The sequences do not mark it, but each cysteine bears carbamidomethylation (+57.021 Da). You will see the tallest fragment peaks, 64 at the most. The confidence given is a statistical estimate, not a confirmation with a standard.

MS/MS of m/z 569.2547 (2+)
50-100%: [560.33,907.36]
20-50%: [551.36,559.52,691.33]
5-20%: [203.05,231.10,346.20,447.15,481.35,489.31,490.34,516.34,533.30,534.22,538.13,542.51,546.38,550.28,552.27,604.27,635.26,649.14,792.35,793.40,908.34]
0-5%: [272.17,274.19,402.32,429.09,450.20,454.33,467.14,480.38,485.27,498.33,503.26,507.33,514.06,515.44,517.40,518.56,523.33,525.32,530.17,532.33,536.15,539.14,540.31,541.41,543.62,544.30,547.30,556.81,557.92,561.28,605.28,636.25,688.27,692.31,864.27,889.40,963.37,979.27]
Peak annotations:
mz,ion
274.19,y2
402.32,y3
489.31,y4
604.27,y5
691.33,y6
792.35,y7
907.36,y8
231.10,b2
447.15,b4
534.22,b5
649.14,b6
864.27,b8
963.37,b9
889.40,y8-H2O
429.09,b4-H2O
203.05,a2
346.20,b3 or y6++
560.33,precursor-H2O++
605.28,y5 isotope
692.31,y6 isotope
793.40,y7 isotope
908.34,y8 isotope
Suggested sequence: TEDTSDSQVR 0.99
PTMs: none
Monoisotopic mass: 1136.4946 Da
Precursor mass error: +0.3 ppm
Matched intensity: 56%
Backbone bonds with an ion: 8 of 9
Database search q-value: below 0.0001
Protein: Shisa N-terminal domain-containing protein (A0A8W8L3R6)

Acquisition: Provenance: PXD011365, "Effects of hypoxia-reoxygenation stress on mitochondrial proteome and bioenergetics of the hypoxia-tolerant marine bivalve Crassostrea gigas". Organism of origin: Magallana gigas. Sample details: material: gill mitochondria; extract: phosphoprotein-enriched mitochondrial proteins. Digested with trypsin. Low-resolution MS/MS; allow 0.5 m/z on fragment masses.